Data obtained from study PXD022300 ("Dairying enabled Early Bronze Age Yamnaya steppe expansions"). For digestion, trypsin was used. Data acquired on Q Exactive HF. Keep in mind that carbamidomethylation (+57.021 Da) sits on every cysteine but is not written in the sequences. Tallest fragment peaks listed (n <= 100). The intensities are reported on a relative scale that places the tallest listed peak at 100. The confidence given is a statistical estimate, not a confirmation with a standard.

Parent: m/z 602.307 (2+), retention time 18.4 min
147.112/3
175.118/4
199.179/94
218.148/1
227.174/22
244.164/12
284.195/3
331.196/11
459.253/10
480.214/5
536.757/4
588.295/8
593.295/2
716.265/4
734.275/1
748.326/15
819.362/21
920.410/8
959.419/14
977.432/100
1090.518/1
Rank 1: LIGTACEGASPK
Confidence in the match: confident
Chemical formula: C50H86N14O18S; Monoisotopic mass: 1202.5965 Da; Intensity explained: 97%; Backbone bonds with an ion: 10 of 11; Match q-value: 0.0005; Precursor neutral mass: 1202.599 Da
Interpreted peaks: y1+ at 147.112, y2+ at 244.164, y3+ at 331.196, y5+ at 459.253, y6+ at 588.295, y7+ at 748.326, y8+ at 819.362, y9+ at 920.410, y10+ at 977.432, y11+ at 1090.518, b2+ at 227.174, b3+ at 284.195, y10-H2O+ at 959.419, y10-H2O++ at 480.214, y11-H2O++ at 536.757, a2+ at 199.179, parent-H2O++ at 593.295